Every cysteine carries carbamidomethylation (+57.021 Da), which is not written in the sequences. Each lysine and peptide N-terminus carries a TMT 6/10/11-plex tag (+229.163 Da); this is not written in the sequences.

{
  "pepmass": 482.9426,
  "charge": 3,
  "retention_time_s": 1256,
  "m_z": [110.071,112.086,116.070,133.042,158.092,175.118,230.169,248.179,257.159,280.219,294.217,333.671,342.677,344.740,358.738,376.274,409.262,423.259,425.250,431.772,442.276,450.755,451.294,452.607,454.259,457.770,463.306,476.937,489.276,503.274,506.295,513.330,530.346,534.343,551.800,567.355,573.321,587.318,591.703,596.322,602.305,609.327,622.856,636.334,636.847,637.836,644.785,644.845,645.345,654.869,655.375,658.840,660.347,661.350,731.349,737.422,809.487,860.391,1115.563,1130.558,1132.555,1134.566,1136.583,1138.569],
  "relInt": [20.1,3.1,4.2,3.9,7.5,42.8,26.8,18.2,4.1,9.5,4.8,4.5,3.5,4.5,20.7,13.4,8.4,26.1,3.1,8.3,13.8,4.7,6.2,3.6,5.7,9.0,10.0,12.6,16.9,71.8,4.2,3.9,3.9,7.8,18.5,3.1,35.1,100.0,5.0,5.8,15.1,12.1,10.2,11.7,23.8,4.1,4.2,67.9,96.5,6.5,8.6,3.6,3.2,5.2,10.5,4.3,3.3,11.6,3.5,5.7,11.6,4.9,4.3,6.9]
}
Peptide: KEECPAVR [99%]
Modified residues: only the fixed ones
Molecular formula: C56[13C]8H109N15[15N]2O18S
Cleavages seen: 7 of 7
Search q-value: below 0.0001
From protein: Protein disulfide-isomerase (P4HB, A0ABI7YP54)
Residues: 311-318
Taxon: Felis catus
Measured neutral mass: 1445.806 Da
Residues whose order the peaks leave open: none
Fragment ions: 175.118 y1 | 442.276 y4 | 602.305 y5 | 731.349 y6 | 860.391 y7 | 294.217 b1++ | 358.738 b2++ | 423.259 b3++ | 503.274 b4++ | 551.800 b5++ | 587.318 b6++ | 636.847 b7++ | 158.092 y1-NH3 | 257.159 y2-NH3 | 425.250 y4-NH3 | 476.937 p-H2O+++ | 112.086 imm(R-NH3) | 133.042 imm(C(cam)) | 230.169 whole tag

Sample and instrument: Source species: Felis catus. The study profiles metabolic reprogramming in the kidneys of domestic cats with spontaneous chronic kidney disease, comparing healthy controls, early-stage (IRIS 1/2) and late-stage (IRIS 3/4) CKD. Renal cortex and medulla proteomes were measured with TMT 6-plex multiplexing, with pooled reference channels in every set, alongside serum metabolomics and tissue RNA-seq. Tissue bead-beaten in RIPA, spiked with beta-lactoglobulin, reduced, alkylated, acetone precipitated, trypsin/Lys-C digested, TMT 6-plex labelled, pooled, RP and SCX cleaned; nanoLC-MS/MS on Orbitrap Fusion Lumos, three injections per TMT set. The proteins had been digested by trypsin. Instrument = Orbitrap Fusion Lumos.